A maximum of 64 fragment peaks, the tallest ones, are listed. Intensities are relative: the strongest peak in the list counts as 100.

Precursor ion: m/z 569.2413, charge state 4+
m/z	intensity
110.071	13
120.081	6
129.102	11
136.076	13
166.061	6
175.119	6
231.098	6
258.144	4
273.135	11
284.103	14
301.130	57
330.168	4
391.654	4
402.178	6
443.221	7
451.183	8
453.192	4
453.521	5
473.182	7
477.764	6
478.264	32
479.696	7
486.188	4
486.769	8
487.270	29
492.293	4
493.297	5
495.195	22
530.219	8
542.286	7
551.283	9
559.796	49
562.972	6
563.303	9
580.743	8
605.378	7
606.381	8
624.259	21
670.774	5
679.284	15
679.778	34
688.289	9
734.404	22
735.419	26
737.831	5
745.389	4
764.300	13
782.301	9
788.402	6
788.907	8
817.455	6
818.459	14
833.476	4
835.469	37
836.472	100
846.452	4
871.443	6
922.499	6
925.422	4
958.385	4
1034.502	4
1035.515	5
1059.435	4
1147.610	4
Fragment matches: 175.119 y1 | 443.221 y3 | 542.286 y4 | 764.300 y5 | 451.183 y6 2+ | 301.130 y6 3+ | 958.385 y7 | 479.696 y7 2+ | 1059.435 y8 | 530.219 y8 2+ | 580.743 y9 2+ | 624.259 y10 2+ | 688.289 y11 2+ | 737.831 y12 2+ | 679.284 y11-H2O 2+ | 679.778 y11-NH3 2+ | 782.301 b7-H2O | 110.071 imm(H) | 120.081 imm(F) | 136.076 imm(Y)
Peptide call: YGDSEFTVQSTTGHC(cys)VHMR
Probability: 0.90
Modifications: cysteinylation on C15
Formula: C93H140N28O33S3
Theoretical neutral mass: 2272.9300 Da
Precursor error: +2.7 ppm
Share of listed intensity explained: 32%
Backbone bonds with an ion: 11 of 18
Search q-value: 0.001
Protein: Heterogeneous nuclear ribonucleoprotein F (HNRNPF, P52597)
Protein positions: 276-294
Organism: Homo sapiens
Precursor neutral mass: 2272.936 Da
Residues the ladder does not order: Y1-T7, H17-M18

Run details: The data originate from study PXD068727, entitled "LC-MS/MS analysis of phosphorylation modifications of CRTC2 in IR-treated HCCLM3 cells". The sample was taken from Homo sapiens. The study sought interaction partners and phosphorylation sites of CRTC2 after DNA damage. The sample: strain: HCCLM3; material: cells; treatment: ionizing irradiation; extract: CRTC2 pull-down, tryptic digest. Digestion of the proteins employed trypsin. Data were collected with HCD fragmentation on Orbitrap Eclipse.